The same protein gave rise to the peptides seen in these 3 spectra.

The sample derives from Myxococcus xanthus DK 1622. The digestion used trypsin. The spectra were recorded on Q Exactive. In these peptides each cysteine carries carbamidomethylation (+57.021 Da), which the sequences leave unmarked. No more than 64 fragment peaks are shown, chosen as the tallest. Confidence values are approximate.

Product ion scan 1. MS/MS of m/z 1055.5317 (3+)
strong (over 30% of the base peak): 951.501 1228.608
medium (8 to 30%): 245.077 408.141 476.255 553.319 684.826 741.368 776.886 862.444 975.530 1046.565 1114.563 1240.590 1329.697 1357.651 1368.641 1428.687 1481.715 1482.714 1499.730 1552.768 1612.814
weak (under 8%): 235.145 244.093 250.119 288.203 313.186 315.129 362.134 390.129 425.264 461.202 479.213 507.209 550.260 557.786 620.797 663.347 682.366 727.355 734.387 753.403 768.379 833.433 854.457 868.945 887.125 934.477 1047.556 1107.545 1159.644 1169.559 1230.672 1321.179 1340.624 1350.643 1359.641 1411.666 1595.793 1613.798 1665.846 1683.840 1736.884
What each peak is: y2 +LR 288.203; y3 +H 425.264; y4 +Q 553.319; y5 +E 682.366; y6 +A 753.403; y7 +T 854.457; y8 +P 951.501; y8²⁺ 476.255; y9 +Y 1114.563; y9²⁺ 557.786; y10 +N 1228.608; y11 +E 1357.651; y12 +A 1428.687; y13 +A 1499.730; y14 +L 1612.814; y15 +A 1683.840; y24²⁺ 1329.697; b2 +ED 245.077; b3 +Y 408.141; b4 +V 507.209; b10 1169.559; b11 +A 1240.590; b11²⁺ 620.797; b12 +Q 1368.641; b12²⁺ 684.826; b13 +L 1481.715; b13²⁺ 741.368; b14 +A 1552.768; b14²⁺ 776.886; b15 +L 1665.846; b15²⁺ 833.433; b16 +A 1736.884; b16²⁺ 868.945; b20²⁺ 1107.545; y8-NH3 934.477; y11-NH3 1340.624; y12-NH3 1411.666; y13-NH3 1482.714; y14-NH3 1595.793; y24-NH3²⁺ 1321.179; b3-H2O 390.129; b12-H2O 1350.643; b14-NH3²⁺ 768.379; a4 479.213; internal EN 244.093; internal LAQ 313.186; internal AEN 315.129; internal PSHVE 550.260; internal PSHVEL 663.347
Suggested sequence: EDYVPSHVELAQLALAAENYPTAEQHLR
Reliability: confident, 99%

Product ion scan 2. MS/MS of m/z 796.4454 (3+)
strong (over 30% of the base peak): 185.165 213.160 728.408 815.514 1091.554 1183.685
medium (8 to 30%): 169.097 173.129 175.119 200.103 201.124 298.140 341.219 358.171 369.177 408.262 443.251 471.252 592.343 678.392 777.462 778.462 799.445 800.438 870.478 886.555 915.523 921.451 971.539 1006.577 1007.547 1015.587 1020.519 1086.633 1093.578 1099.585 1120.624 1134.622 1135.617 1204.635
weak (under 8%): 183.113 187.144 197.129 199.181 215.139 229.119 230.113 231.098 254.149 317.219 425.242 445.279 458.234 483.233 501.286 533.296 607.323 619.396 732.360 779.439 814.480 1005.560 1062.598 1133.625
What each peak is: y1 +R 175.119; y5 619.396; y7 +PV 815.514; y7²⁺ 408.262; y8 +A 886.555; y9 +E 1015.587; y10 +A 1086.633; y11 +P 1183.685; y11²⁺ 592.343; b5 607.323; b9 921.451; b10 +V 1020.519; b11 +A 1091.554; b12 +L 1204.635; internal PA 169.097; internal PV 197.129; internal EV-CO 201.124; internal EV 229.119; internal PAE 298.140; internal PAEA 369.177; internal FALL 445.279
Suggested sequence: KYIAMAGGEVALPAEAPVFALLR
Reliability: confident, 99%

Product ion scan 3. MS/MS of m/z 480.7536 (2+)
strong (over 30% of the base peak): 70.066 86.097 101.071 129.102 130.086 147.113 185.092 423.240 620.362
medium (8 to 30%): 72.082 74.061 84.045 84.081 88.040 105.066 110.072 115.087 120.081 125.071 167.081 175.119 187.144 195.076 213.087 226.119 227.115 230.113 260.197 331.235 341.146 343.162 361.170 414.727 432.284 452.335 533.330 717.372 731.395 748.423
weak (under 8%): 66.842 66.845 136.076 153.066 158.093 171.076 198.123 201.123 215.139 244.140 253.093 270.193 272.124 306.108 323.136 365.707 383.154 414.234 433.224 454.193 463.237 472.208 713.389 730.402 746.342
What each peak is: y1 +K 147.113; y2 +L 260.197; y3 +A 331.235; y4 +T 432.284; y5 +T 533.330; y6 +S 620.362; y7 +Q 748.423; y8²⁺ +P 423.240; b2 +DP 213.087; b3 +Q 341.146; y1-H2O 129.102; y1-NH3 130.086; y7-H2O 730.402; y7-NH3 731.395; y7-H2O²⁺ 365.707; y8-H2O²⁺ 414.234; y8-NH3²⁺ 414.727; b2-H2O 195.076; b3-H2O 323.136; a1 88.040; a2 185.092; internal PQ-CO 198.123; internal PQ 226.119; internal STTA 361.170; imm(P) 70.066; imm(T) 74.061; imm(Q-NH3) 84.045; imm(K-NH3) 84.081; imm(L/I) 86.097; imm(Q) 101.071
Suggested sequence: DPQSTTALK
Reliability: confident, 99%

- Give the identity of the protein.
  Adventurous gliding motility protein AglT (aglT, Q1D2U6).

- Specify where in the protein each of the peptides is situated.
  DPQSTTALK (192-200), EDYVPSHVELAQLALAAENYPTAEQHLR (261-288), KYIAMAGGEVALPAEAPVFALLR (358-380).

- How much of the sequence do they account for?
  60/478 residues (13%).